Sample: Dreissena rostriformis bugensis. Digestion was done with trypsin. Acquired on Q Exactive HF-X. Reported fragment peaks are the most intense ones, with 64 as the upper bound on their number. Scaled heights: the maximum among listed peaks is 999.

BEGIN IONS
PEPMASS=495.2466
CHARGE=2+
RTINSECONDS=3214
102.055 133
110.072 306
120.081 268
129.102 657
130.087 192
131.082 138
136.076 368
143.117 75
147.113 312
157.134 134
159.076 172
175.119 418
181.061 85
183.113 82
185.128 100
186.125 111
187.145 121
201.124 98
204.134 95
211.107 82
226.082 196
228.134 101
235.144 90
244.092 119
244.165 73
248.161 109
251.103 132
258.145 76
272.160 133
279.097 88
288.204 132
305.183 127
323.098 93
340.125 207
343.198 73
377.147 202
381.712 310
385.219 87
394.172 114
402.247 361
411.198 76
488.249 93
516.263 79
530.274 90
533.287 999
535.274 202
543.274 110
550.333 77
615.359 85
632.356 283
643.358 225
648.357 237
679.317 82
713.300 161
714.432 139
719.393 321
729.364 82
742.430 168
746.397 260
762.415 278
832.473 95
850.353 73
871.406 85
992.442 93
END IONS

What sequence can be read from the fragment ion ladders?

With a charge of 2+, the precursor at m/z 495.2466 amounts to 988.479 Da as a neutral molecule.

y series, read from the C-terminus, starting from water plus a proton (19.018):
y1 175.119: +156.101 = R
y2 288.204: +113.085 = L/I
y3 402.247: +114.043 = N
y4 533.287: +131.040 = M
y5 632.356: +99.069 = V
y6 746.397: +114.041 = N
Remainder from the last y ion to MH+: 243.09 = a gap consistent with D + Q, or E + N, or G + W

These singly charged ions give only part of the sequence: (243.09 Da)NVMNLR. I and L are not distinguished.

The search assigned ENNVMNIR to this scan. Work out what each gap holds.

EN weighs 243.086, for the gap of 243.09.
Its calculated mass is 988.476 Da, and the precursor gives 988.479.

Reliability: secure, 99%
Fragment assignments:
a1	102.055
y1	175.119
b2-18	226.082
b2	244.092
y2	288.204
b3-18	340.125
y3-17	385.219
y3	402.247
y4-17	516.263
y4	533.287
y5	632.356
y6	746.397